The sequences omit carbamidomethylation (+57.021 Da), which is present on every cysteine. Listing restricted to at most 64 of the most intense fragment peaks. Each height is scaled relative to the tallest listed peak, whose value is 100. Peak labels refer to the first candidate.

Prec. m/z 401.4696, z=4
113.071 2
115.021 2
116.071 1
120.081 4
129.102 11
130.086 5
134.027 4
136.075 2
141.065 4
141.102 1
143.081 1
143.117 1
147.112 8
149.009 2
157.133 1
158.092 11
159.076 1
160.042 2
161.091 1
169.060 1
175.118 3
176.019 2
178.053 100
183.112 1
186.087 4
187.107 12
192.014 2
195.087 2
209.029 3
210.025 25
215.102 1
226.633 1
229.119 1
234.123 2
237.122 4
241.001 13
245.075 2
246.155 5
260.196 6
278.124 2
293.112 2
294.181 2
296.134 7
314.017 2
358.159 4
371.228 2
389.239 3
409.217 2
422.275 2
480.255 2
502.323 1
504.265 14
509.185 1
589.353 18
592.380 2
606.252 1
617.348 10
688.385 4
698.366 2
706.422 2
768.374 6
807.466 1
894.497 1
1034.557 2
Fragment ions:
| m/z | ion |
|---|---|
| 120.081 | immonium F |
| 129.102 | y1-H2O |
| 130.086 | y1-NH3 |
| 141.065 | b2-H2O |
| 147.112 | y1 |
| 159.076 | b2 |
| 278.124 | b3-H2O |
| 294.181 | y2 |
| 296.134 | b3 |
| 409.217 | b4 |
| 422.275 | y3 |
| 480.255 | b5 |
| 592.380 | y5 |
| 706.422 | y6 |
| 807.466 | y7 |
| 894.497 | y8 |
| 1034.557 | y10-H2O |
Proposed peptide: TGHIAAGTSTNGIKFK [probable, 90%]
Modifications: none
Chemical formula: C70H115N21O22
Theoretical neutral mass: 1601.8526 Da
Explained intensity: 17%
Backbone bonds with an ion: 11 of 15
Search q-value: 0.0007
Protein's organism: Homo sapiens
Neutral mass: 1601.849 Da
Stretches of unproven order: T1-G2, A6-T8, G12-I13

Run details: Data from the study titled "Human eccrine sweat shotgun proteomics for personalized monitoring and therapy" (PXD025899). Derived from Homo sapiens. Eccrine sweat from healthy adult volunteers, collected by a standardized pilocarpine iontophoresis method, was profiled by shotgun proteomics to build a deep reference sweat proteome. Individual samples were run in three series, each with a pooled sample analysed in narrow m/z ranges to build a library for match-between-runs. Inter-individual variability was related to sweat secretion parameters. Digest: trypsin. Recorded on Q Exactive Plus. Peaks come from MaxQuant's processed lists, in which most multiply charged fragments are given as 1+.